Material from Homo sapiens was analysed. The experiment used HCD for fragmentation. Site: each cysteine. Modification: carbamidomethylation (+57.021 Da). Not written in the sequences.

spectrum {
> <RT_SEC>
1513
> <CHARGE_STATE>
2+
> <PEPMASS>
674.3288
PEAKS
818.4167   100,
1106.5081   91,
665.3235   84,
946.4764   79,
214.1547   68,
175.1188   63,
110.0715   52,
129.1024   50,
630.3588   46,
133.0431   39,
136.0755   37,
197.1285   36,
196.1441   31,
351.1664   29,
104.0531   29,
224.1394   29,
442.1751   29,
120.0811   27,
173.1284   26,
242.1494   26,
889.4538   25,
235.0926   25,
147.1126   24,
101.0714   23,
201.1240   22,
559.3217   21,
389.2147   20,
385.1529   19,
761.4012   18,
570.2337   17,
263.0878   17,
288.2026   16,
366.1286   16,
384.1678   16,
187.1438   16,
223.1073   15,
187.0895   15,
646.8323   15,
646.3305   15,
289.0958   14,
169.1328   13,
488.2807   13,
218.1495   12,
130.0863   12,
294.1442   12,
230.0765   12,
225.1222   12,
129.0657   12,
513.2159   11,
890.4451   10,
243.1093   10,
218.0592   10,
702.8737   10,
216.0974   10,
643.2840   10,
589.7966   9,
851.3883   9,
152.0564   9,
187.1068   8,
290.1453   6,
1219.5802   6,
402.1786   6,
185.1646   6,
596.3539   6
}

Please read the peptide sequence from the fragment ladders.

Precursor m/z = 674.3288, charge = 2+, neutral mass = 1346.643 Da.

We read the y series from the C-terminus, starting from water plus a proton (19.018):
y1 175.1188: +156.1010 = R
y2 290.1453: +115.0265 = D
y3 389.2147: +99.0694 = V
y4 488.2807: +99.0660 = V
y5 559.3217: +71.0410 = A
y6 630.3588: +71.0371 = A
y7 761.4012: +131.0424 = M
y8 818.4167: +57.0155 = G
y9 889.4538: +71.0371 = A
y10 946.4764: +57.0226 = G
y11 1106.5081: +160.0317 = C(+57.02)
y12 1219.5802: +113.0721 = L/I
Remainder from the last y ion to MH+: 128.07 = Q

b series, reading in from the N-terminus, initial value a proton (1.007):
b2 242.1494: +241.1421 = a gap (could be L/I + Q, in either order)
b3 402.1786: +160.0292 = C(+57.02)

Match = QLCGAGMAAVVDR, mass (calc.) = 1346.643 Da. Note that the steps do not separate L from I.

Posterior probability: 0.99
Assigned peaks:
101.0714  a1
104.0531  immonium M
129.0657  int GA
133.0431  immonium C(cam)
175.1188  y1
214.1547  a2
218.0592  int CG
224.1394  b2-H2O
225.1222  b2-NH3
242.1494  b2
289.0958  int CGA
290.1453  y2
384.1678  b3-H2O
385.1529  b3-NH3
389.2147  y3
402.1786  b3
442.1751  b4-NH3
488.2807  y4
513.2159  b5-NH3
559.3217  y5
570.2337  b6-NH3
630.3588  y6
665.3235  parent-H2O 2+
761.4012  y7
818.4167  y8
889.4538  y9
946.4764  y10
1106.5081  y11
1219.5802  y12